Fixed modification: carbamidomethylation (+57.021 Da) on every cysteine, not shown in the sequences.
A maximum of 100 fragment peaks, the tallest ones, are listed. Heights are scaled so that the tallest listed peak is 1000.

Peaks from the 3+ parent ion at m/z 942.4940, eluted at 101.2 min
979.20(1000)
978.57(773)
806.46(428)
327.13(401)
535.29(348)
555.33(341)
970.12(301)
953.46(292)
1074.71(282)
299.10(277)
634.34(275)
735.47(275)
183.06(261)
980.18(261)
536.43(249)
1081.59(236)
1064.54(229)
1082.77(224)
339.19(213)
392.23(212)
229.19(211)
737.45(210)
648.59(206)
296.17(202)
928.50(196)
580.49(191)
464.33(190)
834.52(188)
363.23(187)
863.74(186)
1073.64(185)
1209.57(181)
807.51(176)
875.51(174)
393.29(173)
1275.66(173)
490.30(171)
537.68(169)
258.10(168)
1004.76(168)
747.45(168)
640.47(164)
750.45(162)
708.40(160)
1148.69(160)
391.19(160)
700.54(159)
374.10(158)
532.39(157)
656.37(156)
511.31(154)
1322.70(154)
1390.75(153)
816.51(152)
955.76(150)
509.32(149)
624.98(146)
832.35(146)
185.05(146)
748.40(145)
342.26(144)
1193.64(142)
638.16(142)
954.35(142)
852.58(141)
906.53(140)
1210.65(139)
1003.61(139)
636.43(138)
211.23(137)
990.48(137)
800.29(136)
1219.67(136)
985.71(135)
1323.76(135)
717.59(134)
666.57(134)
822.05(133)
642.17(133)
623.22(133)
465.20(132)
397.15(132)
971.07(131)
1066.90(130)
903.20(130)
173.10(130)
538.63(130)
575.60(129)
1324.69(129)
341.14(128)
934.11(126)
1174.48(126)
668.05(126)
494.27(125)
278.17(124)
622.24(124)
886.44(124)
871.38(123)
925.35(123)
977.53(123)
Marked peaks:
- y3 +SEK, 363.23
- y4 +T, 464.33
- y5 +A, 535.29
- y7 +SL, 735.47
- y8 +A, 806.46
- y9 +F, 953.46
- y10 +Q, 1081.59
- y11 +Q, 1209.57
- y12 +L, 1322.70
- y18++, 978.57
- y22++, 1193.64
- b2 +YY, 327.13
- b4 +LD, 555.33
- b9, 1064.54
- b23++, 1275.66
- y8 isotope, 807.51
- y9 isotope, 954.35
- y11 isotope, 1210.65
- y12 isotope, 1323.76
Rank 1: YYLDITTPPTPLQLQQFASLATSEK, probability 99%
Modifications: none; Calculated monoisotopic mass: 2824.4535 Da; Mass error: +2.4 ppm; Intensity explained: 26%; Backbone bonds with an ion: 15 of 24; Source protein: Nitric oxide synthase 1 (NOS1, P29475); Measured neutral mass: 2824.460 Da; Order not fixed by the main ion series: I5-T7, T10-Q13, S19-L20, E24-K25

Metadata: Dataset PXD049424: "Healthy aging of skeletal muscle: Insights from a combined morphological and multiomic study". Source species: Homo sapiens. Cryosections lysed in SDS buffer with sonication, reduced (TCEP), alkylated (IAA), S-Trap trypsin digestion; nano-LC C18 120 min gradient, DIA acquisition on Orbitrap with iRT standards; MaxQuant library-based LFQ. The digestion used trypsin. Spectra were recorded on Orbitrap Fusion Lumos using HCD fragmentation. Fragments were measured at unit resolution, so match them within 0.5 m/z.